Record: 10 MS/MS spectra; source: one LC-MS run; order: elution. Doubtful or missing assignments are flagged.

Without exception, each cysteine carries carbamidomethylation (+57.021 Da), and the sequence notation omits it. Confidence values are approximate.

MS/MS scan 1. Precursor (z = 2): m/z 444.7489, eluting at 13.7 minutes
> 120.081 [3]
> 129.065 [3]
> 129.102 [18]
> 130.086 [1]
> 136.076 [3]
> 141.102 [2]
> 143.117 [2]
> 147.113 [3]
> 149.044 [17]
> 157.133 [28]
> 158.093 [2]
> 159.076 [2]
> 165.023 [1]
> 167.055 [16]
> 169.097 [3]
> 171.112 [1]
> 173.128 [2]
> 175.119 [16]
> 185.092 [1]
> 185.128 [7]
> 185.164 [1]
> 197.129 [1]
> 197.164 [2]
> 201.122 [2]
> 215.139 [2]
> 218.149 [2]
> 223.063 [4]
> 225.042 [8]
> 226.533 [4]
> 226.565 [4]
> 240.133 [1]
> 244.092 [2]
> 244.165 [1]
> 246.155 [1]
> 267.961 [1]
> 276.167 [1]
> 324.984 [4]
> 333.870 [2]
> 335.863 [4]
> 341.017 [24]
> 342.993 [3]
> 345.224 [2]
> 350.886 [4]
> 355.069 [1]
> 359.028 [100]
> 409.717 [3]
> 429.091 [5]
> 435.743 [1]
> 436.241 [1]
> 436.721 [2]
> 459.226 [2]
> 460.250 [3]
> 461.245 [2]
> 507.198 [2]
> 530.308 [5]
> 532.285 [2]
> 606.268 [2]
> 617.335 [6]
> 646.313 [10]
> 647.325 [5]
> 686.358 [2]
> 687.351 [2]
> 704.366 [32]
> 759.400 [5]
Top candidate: KIADVADR isolated at M+1
How sure: 0.65
Competing matches: SALSGQVAR, 0.20; something unlisted, 0.15
Matched peaks for the first candidate:
y1: 175.119
y6: 646.313
y7: 759.400
y4: 460.250
y1-NH3: 158.093
precursor-NH3 2+ isotope: 436.241
precursor-NH3 2+: 435.743

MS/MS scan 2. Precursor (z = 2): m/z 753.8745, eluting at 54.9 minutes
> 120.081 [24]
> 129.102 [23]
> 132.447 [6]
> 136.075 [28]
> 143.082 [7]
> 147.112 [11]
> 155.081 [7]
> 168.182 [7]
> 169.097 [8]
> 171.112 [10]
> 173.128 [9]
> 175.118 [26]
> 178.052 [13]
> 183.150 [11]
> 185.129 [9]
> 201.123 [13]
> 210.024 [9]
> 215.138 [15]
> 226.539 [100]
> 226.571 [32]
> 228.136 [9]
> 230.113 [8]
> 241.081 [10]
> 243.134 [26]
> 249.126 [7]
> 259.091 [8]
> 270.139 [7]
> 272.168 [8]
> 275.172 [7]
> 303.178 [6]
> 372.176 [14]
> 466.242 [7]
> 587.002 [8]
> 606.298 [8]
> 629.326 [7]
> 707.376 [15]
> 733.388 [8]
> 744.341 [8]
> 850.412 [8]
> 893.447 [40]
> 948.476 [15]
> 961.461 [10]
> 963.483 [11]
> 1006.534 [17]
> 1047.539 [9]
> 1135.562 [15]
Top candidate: no reliable match

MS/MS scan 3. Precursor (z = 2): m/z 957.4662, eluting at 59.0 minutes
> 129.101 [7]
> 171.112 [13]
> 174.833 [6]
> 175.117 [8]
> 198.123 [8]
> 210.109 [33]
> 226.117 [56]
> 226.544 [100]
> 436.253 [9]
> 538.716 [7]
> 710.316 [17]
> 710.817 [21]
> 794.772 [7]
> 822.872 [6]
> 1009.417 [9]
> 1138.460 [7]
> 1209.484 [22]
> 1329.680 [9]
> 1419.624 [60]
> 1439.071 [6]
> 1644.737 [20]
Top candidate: VAVPQPIAESCNELCAR
How sure: 0.90
Precursor error: +2.3 ppm
Cleavage: one end was not made by the enzyme
Matched peaks:
y12: 1419.624
y10: 1209.484
y12 2+ isotope: 710.817
y14: 1644.737
y12 2+: 710.316
b2: 171.112
y8: 1009.417
int PQPI: 436.253
y1: 175.117
y9: 1138.460
y14 2+: 822.872

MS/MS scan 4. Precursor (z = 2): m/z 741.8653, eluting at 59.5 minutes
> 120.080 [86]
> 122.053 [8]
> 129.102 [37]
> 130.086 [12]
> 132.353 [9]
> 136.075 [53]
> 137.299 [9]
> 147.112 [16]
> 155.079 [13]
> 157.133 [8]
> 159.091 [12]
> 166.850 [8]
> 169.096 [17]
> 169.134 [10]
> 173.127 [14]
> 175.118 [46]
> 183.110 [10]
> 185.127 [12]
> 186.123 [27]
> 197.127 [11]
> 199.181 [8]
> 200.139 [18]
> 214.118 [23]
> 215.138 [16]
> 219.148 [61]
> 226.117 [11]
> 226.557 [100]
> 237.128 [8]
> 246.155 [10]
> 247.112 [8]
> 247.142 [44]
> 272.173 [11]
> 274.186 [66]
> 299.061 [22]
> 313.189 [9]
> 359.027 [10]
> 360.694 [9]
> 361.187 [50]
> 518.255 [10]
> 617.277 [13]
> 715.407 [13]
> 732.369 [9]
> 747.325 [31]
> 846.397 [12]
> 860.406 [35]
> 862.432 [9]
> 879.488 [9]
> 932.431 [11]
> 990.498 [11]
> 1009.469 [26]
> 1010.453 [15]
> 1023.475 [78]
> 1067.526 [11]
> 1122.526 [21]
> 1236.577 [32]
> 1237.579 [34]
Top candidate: unassigned

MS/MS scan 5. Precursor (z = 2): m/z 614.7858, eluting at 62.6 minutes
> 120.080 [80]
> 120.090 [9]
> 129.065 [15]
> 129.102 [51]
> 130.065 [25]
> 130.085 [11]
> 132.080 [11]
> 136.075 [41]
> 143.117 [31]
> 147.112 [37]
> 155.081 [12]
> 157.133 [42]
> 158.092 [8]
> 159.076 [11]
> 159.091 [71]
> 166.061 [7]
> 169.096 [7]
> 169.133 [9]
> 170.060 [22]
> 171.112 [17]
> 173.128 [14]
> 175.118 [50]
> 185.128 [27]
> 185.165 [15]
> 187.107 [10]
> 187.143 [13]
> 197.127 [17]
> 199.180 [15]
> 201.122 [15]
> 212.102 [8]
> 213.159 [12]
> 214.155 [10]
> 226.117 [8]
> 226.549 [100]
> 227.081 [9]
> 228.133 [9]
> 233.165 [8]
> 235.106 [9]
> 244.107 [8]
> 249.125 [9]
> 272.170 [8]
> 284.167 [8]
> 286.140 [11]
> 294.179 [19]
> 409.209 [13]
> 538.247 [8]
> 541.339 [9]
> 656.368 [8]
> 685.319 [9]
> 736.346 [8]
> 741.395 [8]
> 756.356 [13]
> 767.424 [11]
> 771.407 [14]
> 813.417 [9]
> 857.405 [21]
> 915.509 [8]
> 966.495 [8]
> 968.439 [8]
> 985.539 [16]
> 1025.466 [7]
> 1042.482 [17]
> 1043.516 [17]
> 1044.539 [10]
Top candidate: none found

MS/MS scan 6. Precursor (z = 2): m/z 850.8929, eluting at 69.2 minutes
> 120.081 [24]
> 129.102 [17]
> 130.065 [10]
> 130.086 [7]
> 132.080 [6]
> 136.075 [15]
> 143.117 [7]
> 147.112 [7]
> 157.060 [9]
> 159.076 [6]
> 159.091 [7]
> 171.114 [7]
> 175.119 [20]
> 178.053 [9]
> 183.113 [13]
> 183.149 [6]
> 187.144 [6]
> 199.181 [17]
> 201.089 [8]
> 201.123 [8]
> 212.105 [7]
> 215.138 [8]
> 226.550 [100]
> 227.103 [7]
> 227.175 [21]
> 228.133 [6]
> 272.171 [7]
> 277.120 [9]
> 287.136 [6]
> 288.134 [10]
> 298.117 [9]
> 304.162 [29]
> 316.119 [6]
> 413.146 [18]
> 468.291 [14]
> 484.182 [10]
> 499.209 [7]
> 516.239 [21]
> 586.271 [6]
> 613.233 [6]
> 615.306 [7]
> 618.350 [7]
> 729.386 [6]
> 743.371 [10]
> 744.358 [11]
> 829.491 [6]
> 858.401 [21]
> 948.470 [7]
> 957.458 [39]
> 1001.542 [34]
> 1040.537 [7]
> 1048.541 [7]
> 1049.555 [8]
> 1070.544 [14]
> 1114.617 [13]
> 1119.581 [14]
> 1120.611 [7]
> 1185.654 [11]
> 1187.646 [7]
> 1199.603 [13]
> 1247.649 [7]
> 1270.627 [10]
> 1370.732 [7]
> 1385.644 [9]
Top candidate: not identified

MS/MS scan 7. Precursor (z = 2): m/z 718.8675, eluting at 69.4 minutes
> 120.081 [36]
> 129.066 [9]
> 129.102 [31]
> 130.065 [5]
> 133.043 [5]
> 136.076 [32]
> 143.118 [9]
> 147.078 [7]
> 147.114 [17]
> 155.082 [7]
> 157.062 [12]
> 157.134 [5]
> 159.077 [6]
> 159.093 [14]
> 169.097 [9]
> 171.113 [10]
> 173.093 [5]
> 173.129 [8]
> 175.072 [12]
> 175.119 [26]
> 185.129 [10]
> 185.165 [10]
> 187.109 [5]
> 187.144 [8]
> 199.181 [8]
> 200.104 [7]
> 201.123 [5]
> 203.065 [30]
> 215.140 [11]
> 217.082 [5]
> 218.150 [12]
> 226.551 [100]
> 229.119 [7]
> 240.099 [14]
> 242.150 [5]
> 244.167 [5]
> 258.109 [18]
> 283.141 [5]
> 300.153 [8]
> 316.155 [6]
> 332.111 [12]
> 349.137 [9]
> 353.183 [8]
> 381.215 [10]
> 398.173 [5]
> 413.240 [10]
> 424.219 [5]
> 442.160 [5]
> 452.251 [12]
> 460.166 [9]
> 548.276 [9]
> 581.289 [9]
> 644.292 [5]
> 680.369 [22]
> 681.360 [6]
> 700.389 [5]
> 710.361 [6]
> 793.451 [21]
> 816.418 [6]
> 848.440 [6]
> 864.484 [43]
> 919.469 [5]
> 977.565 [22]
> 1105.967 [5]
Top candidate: no peptide assigned

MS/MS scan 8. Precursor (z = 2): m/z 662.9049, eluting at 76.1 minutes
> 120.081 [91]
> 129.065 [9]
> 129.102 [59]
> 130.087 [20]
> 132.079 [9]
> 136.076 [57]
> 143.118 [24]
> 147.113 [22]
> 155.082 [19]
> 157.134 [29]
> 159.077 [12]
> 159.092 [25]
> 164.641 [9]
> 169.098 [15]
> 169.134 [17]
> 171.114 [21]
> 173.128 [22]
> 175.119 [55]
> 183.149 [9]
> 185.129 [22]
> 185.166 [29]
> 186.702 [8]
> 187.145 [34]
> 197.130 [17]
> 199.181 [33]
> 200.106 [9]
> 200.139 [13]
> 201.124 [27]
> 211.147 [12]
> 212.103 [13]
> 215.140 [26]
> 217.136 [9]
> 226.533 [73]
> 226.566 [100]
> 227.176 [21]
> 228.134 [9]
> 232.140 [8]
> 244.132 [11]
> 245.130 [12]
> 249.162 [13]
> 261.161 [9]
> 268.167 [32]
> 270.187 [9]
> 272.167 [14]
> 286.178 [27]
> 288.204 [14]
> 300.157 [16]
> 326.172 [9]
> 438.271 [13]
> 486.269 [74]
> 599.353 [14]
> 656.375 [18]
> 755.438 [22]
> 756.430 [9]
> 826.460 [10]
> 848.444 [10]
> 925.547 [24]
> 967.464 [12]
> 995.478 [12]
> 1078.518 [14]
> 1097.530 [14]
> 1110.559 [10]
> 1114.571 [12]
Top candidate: ALTIGIVGLPNAGK isolated at M+1
How sure: 0.99
Matched peaks:
y5: 486.269
y1-H2O: 129.102
b3-H2O: 268.167
a2: 157.134
b3: 286.178
y10: 925.547
y1: 147.113
b2: 185.129
y8: 755.438
y1-NH3: 130.087
y7: 656.375
y6: 599.353
b5-H2O: 438.271

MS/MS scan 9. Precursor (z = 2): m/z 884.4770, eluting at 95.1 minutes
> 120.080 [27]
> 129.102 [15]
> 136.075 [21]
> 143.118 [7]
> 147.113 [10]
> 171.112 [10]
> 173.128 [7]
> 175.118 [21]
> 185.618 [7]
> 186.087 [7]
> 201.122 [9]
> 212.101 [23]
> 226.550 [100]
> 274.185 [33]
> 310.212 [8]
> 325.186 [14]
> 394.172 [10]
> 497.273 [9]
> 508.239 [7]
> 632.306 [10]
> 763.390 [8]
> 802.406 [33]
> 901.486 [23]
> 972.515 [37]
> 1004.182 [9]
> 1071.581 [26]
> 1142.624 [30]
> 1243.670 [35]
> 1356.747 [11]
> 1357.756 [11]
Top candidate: QAPN[Deamidated]LTAVAVGLGWDVR
How sure: 0.55
Competing matches: Q[Deamidated]APNLTAVAVGLGWDVR, 0.25; QAPNLTAVAVGLGWDVR isolated at M+1, 0.10
Matched peaks for the first candidate:
y9: 972.515
y12: 1243.670
y7: 802.406
y2: 274.185
y11: 1142.624
y10: 1071.581
y8: 901.486
y1: 175.118
y13 isotope: 1357.756
y13: 1356.747
int AV: 171.112
b4-H2O: 394.172
y5: 632.306
b5-NH3: 508.239

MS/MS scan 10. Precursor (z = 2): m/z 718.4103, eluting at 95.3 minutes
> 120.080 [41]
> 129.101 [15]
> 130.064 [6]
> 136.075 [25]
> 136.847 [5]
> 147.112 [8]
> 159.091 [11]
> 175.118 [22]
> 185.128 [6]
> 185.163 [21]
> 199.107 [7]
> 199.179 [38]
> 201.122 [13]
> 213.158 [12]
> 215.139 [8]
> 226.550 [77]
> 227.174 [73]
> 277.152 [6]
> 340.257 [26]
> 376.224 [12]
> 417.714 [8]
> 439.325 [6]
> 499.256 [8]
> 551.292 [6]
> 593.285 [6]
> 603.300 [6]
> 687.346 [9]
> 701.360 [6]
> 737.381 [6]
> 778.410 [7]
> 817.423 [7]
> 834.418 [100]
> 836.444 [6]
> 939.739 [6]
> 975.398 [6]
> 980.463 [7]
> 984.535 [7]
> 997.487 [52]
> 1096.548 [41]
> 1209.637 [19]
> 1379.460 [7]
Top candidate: LLIVYPWTQRF
How sure: 0.99
Precursor error: +2.6 ppm
Cleavage: one end was not made by the enzyme
Matched peaks:
y6: 834.418
b2: 227.174
y7: 997.487
y8: 1096.548
immonium F: 120.080
a2: 199.179
b3: 340.257
immonium Y: 136.075
int IV-CO: 185.163
y9: 1209.637
int IVY: 376.224
int IV: 213.158
immonium W: 159.091
y6 2+: 417.714
y7-NH3: 980.463
y5: 737.381
y4: 551.292
b4: 439.325

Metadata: The sample: material: tomb wall material. Protease: trypsin. Mass spectrometer used: Orbitrap Exploris 480.